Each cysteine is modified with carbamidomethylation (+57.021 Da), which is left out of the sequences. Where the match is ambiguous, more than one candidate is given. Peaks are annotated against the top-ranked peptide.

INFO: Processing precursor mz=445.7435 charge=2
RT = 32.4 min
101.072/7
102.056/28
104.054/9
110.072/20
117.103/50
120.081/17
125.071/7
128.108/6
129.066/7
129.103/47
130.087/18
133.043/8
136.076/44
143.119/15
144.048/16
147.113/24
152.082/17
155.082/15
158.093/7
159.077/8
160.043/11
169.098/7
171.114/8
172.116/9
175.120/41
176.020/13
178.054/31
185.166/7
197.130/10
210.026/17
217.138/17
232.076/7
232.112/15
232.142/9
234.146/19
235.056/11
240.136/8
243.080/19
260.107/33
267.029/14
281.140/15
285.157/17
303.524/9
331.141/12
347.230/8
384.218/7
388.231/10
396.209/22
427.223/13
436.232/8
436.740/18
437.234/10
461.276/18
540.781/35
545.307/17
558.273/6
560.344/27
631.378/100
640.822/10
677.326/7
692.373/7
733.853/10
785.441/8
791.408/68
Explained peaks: {"129.103": "y1-H2O+", "130.087": "y1-NH3+", "133.043": "Imm-C(cam)", "147.113": "y1+", "232.112": "a2+", "234.146": "y2+", "260.107": "b2+", "285.157": "int. AVN", "331.141": "b3+", "347.230": "y3+", "396.209": "y7++", "436.740": "p-H2O++", "437.234": "p-NH3++", "461.276": "y4+", "560.344": "y5+", "631.378": "y6+", "791.408": "y7+"}
Likeliest peptide: VCAVNLSK (99%)
Modified residues: only the fixed ones
Formula: C37H67N11O12S
Calculated mass: 889.4691 Da
Precursor mass error: +3.7 ppm
Explained intensity: 41%
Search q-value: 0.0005
Stretches of unproven order: none

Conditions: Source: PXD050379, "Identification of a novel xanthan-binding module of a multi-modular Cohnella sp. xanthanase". The origin of the sample is Cohnella sp. Sample details: strain: 56 VKM B-36720; genome: JAZDQE000000000; material: culture supernatant (secretome); extract: in-gel tryptic digest. Cleavage enzyme: trypsin. Run on Q Exactive HF, fragmented with HCD.